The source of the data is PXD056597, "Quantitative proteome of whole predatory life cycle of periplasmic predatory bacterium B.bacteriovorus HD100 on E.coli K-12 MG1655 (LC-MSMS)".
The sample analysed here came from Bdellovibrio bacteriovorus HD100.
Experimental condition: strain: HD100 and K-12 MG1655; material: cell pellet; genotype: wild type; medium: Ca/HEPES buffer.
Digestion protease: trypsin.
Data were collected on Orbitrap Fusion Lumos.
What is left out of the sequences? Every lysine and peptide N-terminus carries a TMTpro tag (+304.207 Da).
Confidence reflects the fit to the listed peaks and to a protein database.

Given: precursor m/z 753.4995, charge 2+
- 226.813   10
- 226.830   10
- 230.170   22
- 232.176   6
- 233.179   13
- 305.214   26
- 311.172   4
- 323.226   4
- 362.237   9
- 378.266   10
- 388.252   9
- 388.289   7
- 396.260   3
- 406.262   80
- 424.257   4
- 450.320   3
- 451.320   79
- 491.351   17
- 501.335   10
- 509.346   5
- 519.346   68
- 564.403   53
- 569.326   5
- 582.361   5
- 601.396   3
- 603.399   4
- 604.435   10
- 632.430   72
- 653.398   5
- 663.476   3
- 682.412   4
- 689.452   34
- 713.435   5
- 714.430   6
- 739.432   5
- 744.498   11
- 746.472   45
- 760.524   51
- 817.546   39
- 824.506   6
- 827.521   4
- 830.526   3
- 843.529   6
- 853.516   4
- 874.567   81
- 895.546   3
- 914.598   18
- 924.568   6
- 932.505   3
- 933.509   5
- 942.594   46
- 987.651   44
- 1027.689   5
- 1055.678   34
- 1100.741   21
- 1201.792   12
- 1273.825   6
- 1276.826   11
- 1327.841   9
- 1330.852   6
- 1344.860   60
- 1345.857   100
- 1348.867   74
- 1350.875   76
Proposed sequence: TILGGPVLK - confident
Modified residues: only the fixed ones | Calculated monoisotopic mass: 1504.9838 Da | Mass error: +0.4 ppm | Share of listed intensity explained: 62% | Backbone bonds with an ion: 8 of 8 | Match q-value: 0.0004 | Organism: Bdellovibrio bacteriovorus | Precursor neutral mass: 1504.984 Da | Residues the ladder does not order: none
What each peak is: 874.567 y6+, 406.262 b1+, 451.320 y1+, 632.430 b3+, 519.346 b2+, 564.403 y2+, 760.524 y4+, 942.594 b7+, 746.472 b5+, 987.651 y7+, 817.546 y5+, 1055.678 b8+, 689.452 b4+, 305.214 intact tag, 1100.741 y8+, 914.598 a7+, 491.351 a2+, 744.498 precursor-H2O++, 501.335 b2-H2O+, 604.435 a3+, 378.266 a1+, 843.529 b6+, 1027.689 a8+, 311.172 int GGPV, 663.476 y3+